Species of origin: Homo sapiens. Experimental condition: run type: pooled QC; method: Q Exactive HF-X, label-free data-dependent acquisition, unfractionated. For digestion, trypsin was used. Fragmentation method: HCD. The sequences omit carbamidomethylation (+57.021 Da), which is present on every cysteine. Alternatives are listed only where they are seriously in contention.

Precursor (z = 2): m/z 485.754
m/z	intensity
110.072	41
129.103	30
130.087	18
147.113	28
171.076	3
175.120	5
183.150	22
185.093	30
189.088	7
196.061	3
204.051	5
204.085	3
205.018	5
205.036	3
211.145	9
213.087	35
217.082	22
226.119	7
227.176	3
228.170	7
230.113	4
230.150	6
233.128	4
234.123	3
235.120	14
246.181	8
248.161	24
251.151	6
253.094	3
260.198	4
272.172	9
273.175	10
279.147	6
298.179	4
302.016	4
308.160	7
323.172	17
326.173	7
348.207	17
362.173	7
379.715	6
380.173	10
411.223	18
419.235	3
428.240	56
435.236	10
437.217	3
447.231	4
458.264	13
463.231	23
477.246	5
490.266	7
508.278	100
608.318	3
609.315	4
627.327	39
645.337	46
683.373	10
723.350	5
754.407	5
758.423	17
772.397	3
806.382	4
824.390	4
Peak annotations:
147.113 y1 +K
248.161 y2 +T
411.223 y3 +Y
508.278 y4 +P
645.337 y5 +H
323.172 y5++
758.423 y6 +I
379.715 y6++
428.240 y7++ +P
213.087 b2 +DP
326.173 b3 +I
463.231 b4 +H
723.350 b6 +PY
824.390 b7 +T
129.103 y1-H2O
130.087 y1-NH3
230.150 y2-H2O
490.266 y4-H2O
627.327 y5-H2O
419.235 y7-H2O++
308.160 b3-H2O
806.382 b7-H2O
185.093 a2
298.179 a3
435.236 a4
477.246 precursor-NH3++
183.150 int(PI-CO)
211.145 int(PI)
235.120 int(HP)
251.151 int(IH)
348.207 int(PIH)
362.173 int(PYT)
608.318 int(PIHPY)
110.072 immonium H
Peptide candidates:
#1 DPIHPYTK | firm, 99%
Modifications: none | Elemental formula: C45H67N11O13 | Source protein: Titin (TTN, Q8WZ42) | Location: 17990-17997 | Species: Homo sapiens | Residues the ladder does not order: none